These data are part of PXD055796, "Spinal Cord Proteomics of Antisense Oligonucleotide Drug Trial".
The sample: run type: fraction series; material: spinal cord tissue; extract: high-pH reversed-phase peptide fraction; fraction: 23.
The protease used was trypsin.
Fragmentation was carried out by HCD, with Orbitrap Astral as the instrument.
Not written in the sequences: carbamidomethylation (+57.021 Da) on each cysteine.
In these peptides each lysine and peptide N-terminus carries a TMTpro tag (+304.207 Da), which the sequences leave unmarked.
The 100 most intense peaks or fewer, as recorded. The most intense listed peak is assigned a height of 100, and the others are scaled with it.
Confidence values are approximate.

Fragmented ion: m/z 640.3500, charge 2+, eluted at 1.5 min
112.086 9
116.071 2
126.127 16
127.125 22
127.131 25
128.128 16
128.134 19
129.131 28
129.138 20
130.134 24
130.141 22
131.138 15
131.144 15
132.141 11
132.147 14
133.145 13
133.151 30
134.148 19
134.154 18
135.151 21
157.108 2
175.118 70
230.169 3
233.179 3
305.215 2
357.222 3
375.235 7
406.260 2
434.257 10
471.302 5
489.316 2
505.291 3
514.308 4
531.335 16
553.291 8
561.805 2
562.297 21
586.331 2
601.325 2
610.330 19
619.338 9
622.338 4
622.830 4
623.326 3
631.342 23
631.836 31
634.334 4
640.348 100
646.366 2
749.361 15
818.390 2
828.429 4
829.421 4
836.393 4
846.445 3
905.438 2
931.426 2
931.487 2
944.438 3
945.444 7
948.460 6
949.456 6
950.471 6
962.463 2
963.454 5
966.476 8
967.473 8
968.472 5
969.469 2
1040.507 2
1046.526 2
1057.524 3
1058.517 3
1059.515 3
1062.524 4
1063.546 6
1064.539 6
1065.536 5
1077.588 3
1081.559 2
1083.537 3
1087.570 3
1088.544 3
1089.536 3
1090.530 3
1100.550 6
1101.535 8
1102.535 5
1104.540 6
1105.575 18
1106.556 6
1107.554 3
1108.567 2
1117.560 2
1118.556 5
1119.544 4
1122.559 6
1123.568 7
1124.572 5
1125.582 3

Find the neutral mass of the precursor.
The calculation (m/z − 1.00728) × 2 returns 1278.685 Da.

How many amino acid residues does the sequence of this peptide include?
Number of residues: 8.

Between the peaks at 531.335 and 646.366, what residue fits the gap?
The residue matching the gap of 115.031 is aspartate (D), residue mass 115.027.

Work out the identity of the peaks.
640.348 = prec++, 175.118 = y1+, 631.836 = prec-NH3++, 133.151 = tag reporter, 129.131 = tag reporter, 127.131 = tag reporter, 130.134 = tag reporter, 631.342 = prec-H2O++, 127.125 = tag reporter, 130.141 = tag reporter, 135.151 = tag reporter, 129.138 = tag reporter, 134.148 = tag reporter, 128.134 = tag reporter, 1105.575 = b7+, 134.154 = tag reporter, 128.128 = tag reporter, 531.335 = y4+, 126.127 = tag reporter, 131.144 = tag reporter, 131.138 = tag reporter, 749.361 = b4+, 132.147 = tag reporter, 133.145 = tag reporter, 132.141 = tag reporter, 434.257 = b1+, 112.086 = R-NH3 immonium, 553.291 = b7++, 514.308 = y4-NH3+, 836.393 = b5+, 829.421 = y7-NH3+, 828.429 = y7-H2O+, 634.334 = b3+, 1077.588 = a7+, 357.222 = SLR internal, 1088.544 = b7-NH3+, 1087.570 = b7-H2O+, 846.445 = y7+, 505.291 = b2+, 157.108 = y1-H2O+, 646.366 = y5+, 818.390 = b5-H2O+, 406.260 = a1+, 305.215 = whole tag

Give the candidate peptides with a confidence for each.
EAEDSLRR (high, 98%)

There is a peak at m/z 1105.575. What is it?
m/z 1105.575 is b7+: the first 7 residues (EAEDSLR), charge 1+.